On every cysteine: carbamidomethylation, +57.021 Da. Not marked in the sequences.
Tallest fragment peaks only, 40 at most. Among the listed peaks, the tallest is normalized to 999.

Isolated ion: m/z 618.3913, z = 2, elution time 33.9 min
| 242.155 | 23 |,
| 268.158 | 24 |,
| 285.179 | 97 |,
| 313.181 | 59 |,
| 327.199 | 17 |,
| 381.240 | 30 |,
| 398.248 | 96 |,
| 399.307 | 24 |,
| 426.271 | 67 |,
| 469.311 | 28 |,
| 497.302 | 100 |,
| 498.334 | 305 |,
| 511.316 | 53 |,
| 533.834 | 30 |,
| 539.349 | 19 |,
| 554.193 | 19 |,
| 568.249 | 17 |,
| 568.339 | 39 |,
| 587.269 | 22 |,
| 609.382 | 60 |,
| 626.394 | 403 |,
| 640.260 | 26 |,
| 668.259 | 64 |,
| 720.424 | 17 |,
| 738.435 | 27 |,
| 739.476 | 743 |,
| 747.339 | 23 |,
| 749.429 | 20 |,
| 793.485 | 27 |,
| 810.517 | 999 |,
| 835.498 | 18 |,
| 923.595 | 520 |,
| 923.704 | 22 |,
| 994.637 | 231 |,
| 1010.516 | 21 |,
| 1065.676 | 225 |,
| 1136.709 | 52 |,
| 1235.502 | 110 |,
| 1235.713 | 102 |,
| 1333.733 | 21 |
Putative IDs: {"VAAALALQPLIR": "very strong, 99%"}
Mods: none; Backbone bonds with an ion: 9 of 11; Protein match: Importin N-terminal domain-containing protein (PDIGIT_LOCUS13461, A0A9W4USR1); Neutral mass: 1234.768 Da
Peak labels: 498.334 [y4], 626.394 [y5], 739.476 [y6], 810.517 [y7], 923.595 [y8], 994.637 [y9], 1065.676 [y10], 1136.709 [y11], 313.181 [b4], 426.271 [b5], 497.302 [b6], 738.435 [b8], 835.498 [b9], 793.485 [y7-17], 720.424 [b8-18], 469.311 [a6], 609.382 [prec-18^2+], 327.199 [internal AAAL]

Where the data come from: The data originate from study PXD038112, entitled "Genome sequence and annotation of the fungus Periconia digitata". Taxon: Periconia digitata. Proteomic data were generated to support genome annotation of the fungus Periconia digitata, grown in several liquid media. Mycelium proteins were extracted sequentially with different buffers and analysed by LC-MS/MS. Conditions of this sample: strain: Y3 (CNCM I-4278); material: mycelium. Digestion enzyme: trypsin. The instrument in this experiment was timsTOF Pro.